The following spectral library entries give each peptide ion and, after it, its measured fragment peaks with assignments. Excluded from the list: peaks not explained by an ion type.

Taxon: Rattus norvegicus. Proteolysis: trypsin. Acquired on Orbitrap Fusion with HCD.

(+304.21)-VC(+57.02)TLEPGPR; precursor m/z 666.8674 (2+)
1) 155.08=3% = int PG
2) 158.09=4% = y1-NH3
3) 175.12=10% = y1
4) 255.15=15% = y2-NH3
5) 272.17=6% = y2
6) 305.21=10% = whole tag
7) 312.17=6% = y3-NH3
8) 376.29=9% = a1
9) 404.28=14% = b1
10) 409.22=24% = y4-NH3
11) 426.25=100% = y4
12) 564.31=4% = b2
13) 637.37=2% = a3
14) 647.35=3% = b3-H2O
15) 750.45=2% = a4
16) 769.42=3% = y7
17) 778.45=7% = b4
18) 879.49=2% = a5
19) 907.49=9% = b5
20) 929.45=6% = y8
Est. probability: 0.98

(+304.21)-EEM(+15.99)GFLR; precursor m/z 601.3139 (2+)
1) 120.08=46% = immonium F
2) 157.11=5% = y1-H2O
3) 158.09=26% = y1-NH3
4) 175.12=100% = y1
5) 271.18=22% = y2-NH3
6) 288.20=14% = y2
7) 305.21=22% = whole tag
8) 406.26=16% = a1
9) 418.24=7% = y3-NH3
10) 434.26=32% = b1
11) 475.27=6% = y4-NH3
12) 492.29=20% = y4
13) 535.30=20% = a2
14) 563.30=25% = b2
15) 569.31=76% = p-CH4SO++
16) 575.33=53% = y5-CH4SO
17) 646.34=7% = b3-CH4SO
18) 703.36=35% = b4-CH4SO
19) 704.37=35% = y6-CH4SO
20) 767.36=12% = b4
21) 850.43=26% = b5-CH4SO
22) 914.42=6% = b5
Est. probability: 0.99

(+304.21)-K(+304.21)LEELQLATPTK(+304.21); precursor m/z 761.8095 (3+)
1) 242.15=5% = int LQ
2) 305.21=29% = whole tag
3) 325.21=12% = y3++
4) 369.26=11% = b1++
5) 425.80=5% = b2++
6) 451.32=97% = y1
7) 490.32=20% = b3++
8) 552.37=17% = y2
9) 554.85=55% = b4++
10) 611.39=41% = b5++
11) 631.41=7% = y3-H2O
12) 649.42=96% = y3
13) 675.42=100% = b6++
14) 731.96=32% = b7++
15) 737.52=5% = b1
16) 750.47=21% = y4
17) 767.48=6% = b8++
18) 803.49=5% = y5-H2O
19) 821.51=15% = y5
20) 850.60=5% = b2
21) 1108.69=10% = b4
Est. probability: 0.99

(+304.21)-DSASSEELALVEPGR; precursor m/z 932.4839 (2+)
1) 157.11=10% = y1-H2O
2) 158.09=12% = y1-NH3
3) 175.12=50% = y1
4) 215.11=9% = y2-NH3
5) 305.21=23% = whole tag
6) 312.17=25% = y3-NH3
7) 329.19=100% = y3
8) 392.25=9% = a1
9) 420.24=35% = b1
10) 458.23=7% = y4
11) 557.30=10% = y5
12) 578.31=7% = b3
13) 665.34=15% = b4
14) 854.51=15% = y8
15) 881.42=10% = b6
16) 983.55=18% = y9
17) 1010.46=18% = b7
18) 1123.54=8% = b8
19) 1194.58=15% = b9
20) 1444.72=21% = y14
Est. probability: 0.99